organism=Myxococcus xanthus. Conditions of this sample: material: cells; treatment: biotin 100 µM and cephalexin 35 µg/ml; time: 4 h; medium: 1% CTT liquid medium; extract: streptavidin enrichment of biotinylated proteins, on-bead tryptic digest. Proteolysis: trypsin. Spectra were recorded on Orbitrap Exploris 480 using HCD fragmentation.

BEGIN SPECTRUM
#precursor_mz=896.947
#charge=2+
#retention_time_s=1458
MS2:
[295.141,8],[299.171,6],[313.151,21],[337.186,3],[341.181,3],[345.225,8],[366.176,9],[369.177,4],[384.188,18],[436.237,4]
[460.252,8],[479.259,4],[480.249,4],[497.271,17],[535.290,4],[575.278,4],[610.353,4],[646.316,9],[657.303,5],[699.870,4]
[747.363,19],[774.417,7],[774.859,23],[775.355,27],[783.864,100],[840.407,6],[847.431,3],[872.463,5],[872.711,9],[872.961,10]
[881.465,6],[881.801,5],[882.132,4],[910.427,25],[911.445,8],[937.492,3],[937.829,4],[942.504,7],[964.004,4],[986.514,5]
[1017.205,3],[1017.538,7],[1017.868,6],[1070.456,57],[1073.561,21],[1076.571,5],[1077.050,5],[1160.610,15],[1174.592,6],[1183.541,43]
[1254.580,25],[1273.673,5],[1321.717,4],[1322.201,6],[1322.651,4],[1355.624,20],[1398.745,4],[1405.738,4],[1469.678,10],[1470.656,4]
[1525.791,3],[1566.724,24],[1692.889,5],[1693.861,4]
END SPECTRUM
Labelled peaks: 345.225 is y3, 460.252 is y4, 575.278 is y5, 646.316 is y6, 747.363 is y7, 910.427 is y8, 1070.456 is y9, 1183.541 is y10, 1254.580 is y11, 1355.624 is y12, 1469.678 is y13, 1566.724 is y14, 783.864 is y14^2, 840.407 is y15^2, 610.353 is b6, 774.859 is y14-H2O^2, 775.355 is y14-NH3^2, 295.141 is int(PNT-H2O), 313.151 is int(PNT), 384.188 is int(PNTA), 497.271 is int(PNTAL), 657.303 is int(PNTALC[Carbamidomethyl])
Proposed sequence: LLPNTALC[Carbamidomethyl]YTADDAVR
Confidence in the match: confident
Mods: carbamidomethylation on C8
Molecular formula: C77H125N21O26S
Share of listed intensity explained: 67%
Bonds covered: 13 of 15
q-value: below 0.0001
Organism: Myxococcus xanthus
Precursor neutral mass: 1791.879 Da